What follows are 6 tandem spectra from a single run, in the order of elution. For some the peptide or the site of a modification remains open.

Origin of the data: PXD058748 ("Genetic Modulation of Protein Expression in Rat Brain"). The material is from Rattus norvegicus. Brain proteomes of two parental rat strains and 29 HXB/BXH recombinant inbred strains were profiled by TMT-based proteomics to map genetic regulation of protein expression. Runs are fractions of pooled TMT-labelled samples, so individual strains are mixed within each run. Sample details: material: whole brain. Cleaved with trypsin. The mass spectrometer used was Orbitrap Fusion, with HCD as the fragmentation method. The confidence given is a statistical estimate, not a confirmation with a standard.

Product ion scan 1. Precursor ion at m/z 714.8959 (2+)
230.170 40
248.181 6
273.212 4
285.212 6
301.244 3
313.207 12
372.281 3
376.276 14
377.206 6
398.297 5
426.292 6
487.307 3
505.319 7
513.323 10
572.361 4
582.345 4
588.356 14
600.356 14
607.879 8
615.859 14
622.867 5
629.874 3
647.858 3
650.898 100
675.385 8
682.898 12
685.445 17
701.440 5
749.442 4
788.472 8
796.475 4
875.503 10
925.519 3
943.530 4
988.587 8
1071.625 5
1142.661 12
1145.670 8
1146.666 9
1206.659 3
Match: [TMT6plex]-M[Oxidation]LSSIM[Oxidation]EK[TMT6plex]
Assignment confidence: 0.90
Close rivals: n/a
Calculated mass: 1427.7770 Da | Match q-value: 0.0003 | Neutral mass: 1427.777 Da
Identified fragments:
230.170	intact tag
376.276	y1
377.206	b1
426.292	b2-CH4SO
487.307	y2-H2O
505.319	y2
513.323	b3-CH4SO
588.356	y3-CH4SO
600.356	b4-CH4SO
682.898	prec-CH4SO²⁺
701.440	y4-CH4SO
788.472	y5-CH4SO
875.503	y6-CH4SO
988.587	y7-CH4SO

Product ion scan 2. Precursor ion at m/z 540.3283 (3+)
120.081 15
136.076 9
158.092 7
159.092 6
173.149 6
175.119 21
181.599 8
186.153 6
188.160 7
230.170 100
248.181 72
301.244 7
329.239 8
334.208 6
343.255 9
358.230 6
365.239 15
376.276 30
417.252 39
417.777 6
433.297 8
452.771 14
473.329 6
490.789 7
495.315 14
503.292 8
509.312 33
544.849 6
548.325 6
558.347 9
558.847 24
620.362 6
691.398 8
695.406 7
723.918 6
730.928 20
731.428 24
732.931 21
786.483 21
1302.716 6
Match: [TMT6plex]-MK[TMT6plex]DALVLQSR
Assignment confidence: 0.99
Close rivals: n/a
Calculated mass: 1617.9642 Da | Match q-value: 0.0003 | Neutral mass: 1617.963 Da
Identified fragments:
158.092	y1-NH3
175.119	y1
230.170	intact tag
358.230	y6²⁺
417.252	b3²⁺
452.771	b4²⁺
503.292	y4
509.312	b5²⁺
558.847	b6²⁺
786.483	y7

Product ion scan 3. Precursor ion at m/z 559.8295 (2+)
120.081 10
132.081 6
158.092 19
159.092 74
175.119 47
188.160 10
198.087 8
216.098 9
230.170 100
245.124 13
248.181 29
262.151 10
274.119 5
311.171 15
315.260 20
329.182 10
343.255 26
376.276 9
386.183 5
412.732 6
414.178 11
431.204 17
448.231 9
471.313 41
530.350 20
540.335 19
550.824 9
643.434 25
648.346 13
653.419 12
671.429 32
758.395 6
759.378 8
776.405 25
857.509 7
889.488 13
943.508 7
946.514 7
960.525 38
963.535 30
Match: [TMT6plex]-IQSIWSR
Assignment confidence: 0.75
Close rivals: something else [0.25]
Neutral mass: 1117.644 Da
Identified fragments:
158.092	y1-NH3
159.092	imm W
175.119	y1
198.087	internal QS-H2O
216.098	internal QS
230.170	intact tag
245.124	y2-NH3
262.151	y2
274.119	internal WS
311.171	internal QSI-H2O
315.260	a1
329.182	internal QSI
343.255	b1
431.204	y3-NH3
448.231	y3
471.313	b2
530.350	a3
540.335	b3-H2O
550.824	prec-H2O²⁺
643.434	a4
648.346	y5
653.419	b4-H2O
671.429	b4
758.395	y6-H2O
759.378	y6-NH3
776.405	y6
857.509	b5

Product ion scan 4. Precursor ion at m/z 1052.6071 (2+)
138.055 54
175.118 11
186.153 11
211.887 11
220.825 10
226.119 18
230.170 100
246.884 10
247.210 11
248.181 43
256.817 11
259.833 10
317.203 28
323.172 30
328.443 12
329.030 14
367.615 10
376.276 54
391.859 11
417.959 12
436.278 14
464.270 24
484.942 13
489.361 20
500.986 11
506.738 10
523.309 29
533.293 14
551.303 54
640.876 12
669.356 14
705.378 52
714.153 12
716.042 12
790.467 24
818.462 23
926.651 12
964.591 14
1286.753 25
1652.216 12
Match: [TMT6plex]-SFSPGLPPQSSSLTLK[TMT6plex]
Assignment confidence: 0.99
Close rivals: n/a
Calculated mass: 2103.1982 Da | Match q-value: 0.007 | Neutral mass: 2103.200 Da
Identified fragments:
226.119	internal PQ
230.170	intact tag
317.203	b1
323.172	internal PPQ
376.276	y1
436.278	a2
464.270	b2
489.361	y2
523.309	a3
533.293	b3-H2O
551.303	b3
705.378	b5
790.467	a6
818.462	b6
964.591	y7
1286.753	y10

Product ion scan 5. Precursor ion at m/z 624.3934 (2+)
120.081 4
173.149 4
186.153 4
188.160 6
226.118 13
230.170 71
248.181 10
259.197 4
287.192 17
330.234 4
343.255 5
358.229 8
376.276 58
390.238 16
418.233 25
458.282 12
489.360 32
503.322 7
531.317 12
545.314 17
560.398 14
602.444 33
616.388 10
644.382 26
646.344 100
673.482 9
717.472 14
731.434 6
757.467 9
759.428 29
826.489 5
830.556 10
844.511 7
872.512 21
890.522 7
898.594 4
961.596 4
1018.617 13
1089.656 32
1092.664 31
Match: [TMT6plex]-GMLDLLK[TMT6plex]
Assignment confidence: 0.90
Close rivals: n/a
Calculated mass: 1246.7725 Da | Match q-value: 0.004 | Source protein: MAP kinase-activating death domain protein (Madd, O08873) | Location: 989-995 | Neutral mass: 1246.772 Da
Identified fragments:
230.170	intact tag
259.197	a1
287.192	b1
376.276	y1
390.238	a2
418.233	b2
489.360	y2
503.322	a3
531.317	b3
602.444	y3
646.344	b4
717.472	y4
731.434	a5
759.428	b5
830.556	y5
844.511	a6
872.512	b6
961.596	y6

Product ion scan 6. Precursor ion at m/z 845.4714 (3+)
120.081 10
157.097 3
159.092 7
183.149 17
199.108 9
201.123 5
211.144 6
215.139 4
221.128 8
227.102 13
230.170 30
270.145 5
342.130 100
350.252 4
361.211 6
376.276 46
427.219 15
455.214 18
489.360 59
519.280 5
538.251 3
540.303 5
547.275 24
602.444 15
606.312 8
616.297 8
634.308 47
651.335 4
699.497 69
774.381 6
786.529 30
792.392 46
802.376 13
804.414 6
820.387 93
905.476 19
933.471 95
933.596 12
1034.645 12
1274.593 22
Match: [TMT6plex]-MGESWIPEDLLTFSPILK[TMT6plex]
Assignment confidence: 0.99
Close rivals: n/a
Calculated mass: 2533.3908 Da | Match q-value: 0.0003 | Source protein: COX15 homolog, cytochrome c oxidase assembly protein (Yeast), isoform CRA_a (Cox15, A6JHD6) | Location: 300-317 | Neutral mass: 2533.392 Da
Identified fragments:
120.081	imm F
159.092	imm W
183.149	internal IP-CO
199.108	internal PE-CO
211.144	internal IP
215.139	internal LT
227.102	internal PE
230.170	intact tag
342.130	internal PED
350.252	y4²⁺
361.211	b1
376.276	y1
455.214	internal IPED
489.360	y2
519.280	a3
547.275	b3
602.444	y3
606.312	a4
616.297	b4-H2O
634.308	b4
699.497	y4
786.529	y5
792.392	a5
802.376	b5-H2O
820.387	b5
905.476	a6
933.471	b6
933.596	y6
1034.645	y7
1274.593	b9